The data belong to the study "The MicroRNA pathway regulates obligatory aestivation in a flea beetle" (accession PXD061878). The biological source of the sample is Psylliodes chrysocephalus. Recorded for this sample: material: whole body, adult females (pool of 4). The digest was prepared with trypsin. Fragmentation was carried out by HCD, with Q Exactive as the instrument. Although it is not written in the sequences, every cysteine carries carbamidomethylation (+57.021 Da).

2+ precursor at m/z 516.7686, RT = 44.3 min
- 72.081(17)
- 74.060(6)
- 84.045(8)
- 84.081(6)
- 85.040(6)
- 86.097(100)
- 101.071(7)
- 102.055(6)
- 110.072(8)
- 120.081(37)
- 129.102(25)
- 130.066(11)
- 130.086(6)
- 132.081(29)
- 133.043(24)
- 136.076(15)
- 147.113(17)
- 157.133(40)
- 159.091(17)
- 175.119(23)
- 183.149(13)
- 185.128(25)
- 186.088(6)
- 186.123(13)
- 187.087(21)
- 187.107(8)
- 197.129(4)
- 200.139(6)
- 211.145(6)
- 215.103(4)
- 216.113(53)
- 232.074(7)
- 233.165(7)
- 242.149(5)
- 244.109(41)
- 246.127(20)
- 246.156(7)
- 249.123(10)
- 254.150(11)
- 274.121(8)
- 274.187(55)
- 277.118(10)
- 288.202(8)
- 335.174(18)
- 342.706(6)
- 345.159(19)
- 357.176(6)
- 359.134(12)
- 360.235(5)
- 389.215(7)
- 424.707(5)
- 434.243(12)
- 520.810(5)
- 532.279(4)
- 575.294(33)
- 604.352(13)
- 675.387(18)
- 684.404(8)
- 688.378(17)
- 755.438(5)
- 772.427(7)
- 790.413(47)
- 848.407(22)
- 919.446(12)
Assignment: LACIWDVR
P(correct): 99%
Runners-up: none found
Mods: only the fixed ones; Chemical formula: C46H73N13O12S; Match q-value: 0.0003; Protein: Uncharacterized protein (PSYICH_LOCUS7926, A0A9P0CYH4); Position in protein: 195-202; Taxon: Psylliodes chrysocephalus
Fragment annotation: 72.081 -> Imm-V, 86.097 -> Imm-L/I, 133.043 -> Imm-C(cam), 157.133 -> a2, 159.091 -> Imm-W, 175.119 -> y1, 185.128 -> b2, 274.187 -> y2, 345.159 -> b3, 389.215 -> y3, 424.707 -> y6²⁺, 575.294 -> y4, 688.378 -> y5, 848.407 -> y6, 919.446 -> y7
Looks chimeric with: GWDAGLVGMK/2 at m/z 517.26, with 147.113 -> y1, 244.109 -> b2, 335.174 -> y3, 359.134 -> b3, 434.243 -> y4, 604.352 -> y6, 675.387 -> y7, 790.413 -> y8